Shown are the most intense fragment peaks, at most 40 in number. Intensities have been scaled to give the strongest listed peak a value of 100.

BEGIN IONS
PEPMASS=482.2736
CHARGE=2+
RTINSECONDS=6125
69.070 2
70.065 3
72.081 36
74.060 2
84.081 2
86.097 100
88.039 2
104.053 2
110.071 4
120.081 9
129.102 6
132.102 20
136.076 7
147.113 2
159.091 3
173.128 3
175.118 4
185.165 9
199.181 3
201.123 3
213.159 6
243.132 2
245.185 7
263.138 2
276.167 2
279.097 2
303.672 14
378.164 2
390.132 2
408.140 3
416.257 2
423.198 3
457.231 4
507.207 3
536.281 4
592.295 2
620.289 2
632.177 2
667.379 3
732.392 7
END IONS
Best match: VIEDYVLI
Estimated probability: 98%
Close rivals: n/a
Modified residues: none; Calculated mass: 962.5324 Da; Precursor error: +0.2 ppm; Bonds covered: 5 of 7; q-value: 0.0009; From protein: Fructose-phosphate phosphohydrolase SppA (sppA, A0AAX1K0Q6); Residues: 267-274; Organism: Streptococcus mutans; Precursor neutral mass: 962.533 Da; Residues the ladder does not order: V1-I2, E3-D4
Annotated peaks: Imm-L/I = 86.097, Imm-V = 72.081, y1 = 132.102, a2 = 185.165, y2 = 245.185, Imm-Y = 136.076, b2 = 213.159, b4 = 457.231, internal-EDY = 408.140, internal-EDYV = 507.207, internal-IE = 243.132, internal-YV = 263.138, a5 = 592.295, Imm-D = 88.039, b5 = 620.289, internal-DY = 279.097, internal-DYV = 378.164

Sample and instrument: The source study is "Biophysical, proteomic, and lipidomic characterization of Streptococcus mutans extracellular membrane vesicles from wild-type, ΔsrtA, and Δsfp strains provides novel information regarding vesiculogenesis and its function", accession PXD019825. The sample originates from Streptococcus mutans serotype C. Experimental condition: material: cytoplasmic membrane; medium: Terleckyj defined medium; genotype: wild type. Proteins were digested with trypsin. Acquisition was done on Q Exactive HF.